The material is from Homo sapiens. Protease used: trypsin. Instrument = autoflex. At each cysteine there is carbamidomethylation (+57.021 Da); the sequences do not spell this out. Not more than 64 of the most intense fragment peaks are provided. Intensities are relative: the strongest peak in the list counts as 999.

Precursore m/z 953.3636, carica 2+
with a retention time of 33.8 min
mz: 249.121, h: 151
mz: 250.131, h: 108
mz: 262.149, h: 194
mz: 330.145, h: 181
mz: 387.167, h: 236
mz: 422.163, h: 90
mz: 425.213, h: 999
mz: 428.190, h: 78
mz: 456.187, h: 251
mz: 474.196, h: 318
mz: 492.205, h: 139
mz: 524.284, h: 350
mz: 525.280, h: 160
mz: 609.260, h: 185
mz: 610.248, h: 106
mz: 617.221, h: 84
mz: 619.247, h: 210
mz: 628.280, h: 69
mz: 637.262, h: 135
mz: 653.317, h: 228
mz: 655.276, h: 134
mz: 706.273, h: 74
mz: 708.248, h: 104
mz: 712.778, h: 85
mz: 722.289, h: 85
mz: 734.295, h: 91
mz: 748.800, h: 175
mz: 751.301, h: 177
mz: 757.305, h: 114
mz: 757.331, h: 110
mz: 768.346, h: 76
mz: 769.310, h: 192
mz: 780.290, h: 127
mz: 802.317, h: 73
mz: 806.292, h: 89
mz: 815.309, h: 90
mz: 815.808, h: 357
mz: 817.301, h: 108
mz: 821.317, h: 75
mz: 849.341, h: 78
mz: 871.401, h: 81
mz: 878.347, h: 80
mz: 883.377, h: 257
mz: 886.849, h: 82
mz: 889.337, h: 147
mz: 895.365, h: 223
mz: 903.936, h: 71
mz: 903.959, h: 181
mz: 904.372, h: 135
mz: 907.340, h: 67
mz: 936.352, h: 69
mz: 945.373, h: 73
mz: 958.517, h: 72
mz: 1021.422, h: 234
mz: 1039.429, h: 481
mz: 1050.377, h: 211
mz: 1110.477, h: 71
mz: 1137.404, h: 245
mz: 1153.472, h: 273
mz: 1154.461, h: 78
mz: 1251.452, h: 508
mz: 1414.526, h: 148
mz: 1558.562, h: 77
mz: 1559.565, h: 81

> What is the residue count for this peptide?
Its length is 16 residues.

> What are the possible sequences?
{"EFAGSYNSS[Phospho]DDEVYSR": "98%"}

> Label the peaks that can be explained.
425.213 y3, 1251.452 y10, 1039.429 y9-H3PO4, 524.284 y4, 474.196 b5-H2O, 1153.472 y10-H3PO4, 883.377 y7, 1137.404 y9, 387.167 b4-H2O, 653.317 y5, 1050.377 y8, 262.149 y2, 769.310 b7, 330.145 b3-H2O, 751.301 b7-H2O, 249.121 a2, 1414.526 y11, 492.205 b5, 904.372 prec-H3PO4(2+), 637.262 b6-H2O, 655.276 b6, 422.163 int. GSYN, 815.309 y14(2+), 806.292 y14-H2O(2+), 617.221 y10-H2O(2+), 1559.565 y13 M+1, 1558.562 y13, 768.346 y6

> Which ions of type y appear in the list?
y2, y3, y4, y5, y6, y7, y8, y9, y10, y11, y13 and y14.

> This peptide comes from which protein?
TBC1 domain family member 9 (TBC1D9, Q6ZT07), residues 411 to 426.

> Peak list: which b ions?
b5, b6 and b7.

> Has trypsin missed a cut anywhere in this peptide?
None present.